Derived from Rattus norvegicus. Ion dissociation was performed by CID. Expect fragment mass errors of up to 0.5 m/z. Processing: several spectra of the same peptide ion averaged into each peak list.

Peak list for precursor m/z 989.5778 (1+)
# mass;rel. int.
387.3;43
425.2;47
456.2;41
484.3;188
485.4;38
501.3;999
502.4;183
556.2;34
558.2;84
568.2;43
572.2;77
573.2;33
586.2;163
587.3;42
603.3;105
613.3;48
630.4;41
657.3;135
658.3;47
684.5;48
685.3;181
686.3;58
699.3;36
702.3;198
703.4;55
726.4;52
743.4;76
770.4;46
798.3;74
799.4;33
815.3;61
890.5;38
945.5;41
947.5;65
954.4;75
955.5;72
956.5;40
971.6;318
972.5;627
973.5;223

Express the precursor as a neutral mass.
M = (m/z − 1.00728) × 1 = 988.571 Da.

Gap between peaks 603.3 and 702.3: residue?
The gap comes to 99.0. The residue that fits is valine (V), residue mass 99.1.

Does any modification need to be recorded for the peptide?
No reportable modification.

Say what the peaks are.
- y4, 501.3
- y7, 890.5
- b5, 603.3
- b6, 702.3
- y4-NH3, 484.3
- b6-NH3, 685.3
- parent-H2O, 971.6
- parent-NH3, 972.5
- y4-NH3 13C, 485.4
- y4 13C, 502.4
- b6-NH3 13C, 686.3
- b6 13C, 703.4

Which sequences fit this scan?
VFLENVIR
Certainty: 0.99
Other contenders: none in contention

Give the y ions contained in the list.
y4 and y7.

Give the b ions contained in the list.
b5 and b6.

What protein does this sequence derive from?
Histone H4 (H4c2, P62804), residues 61 to 68.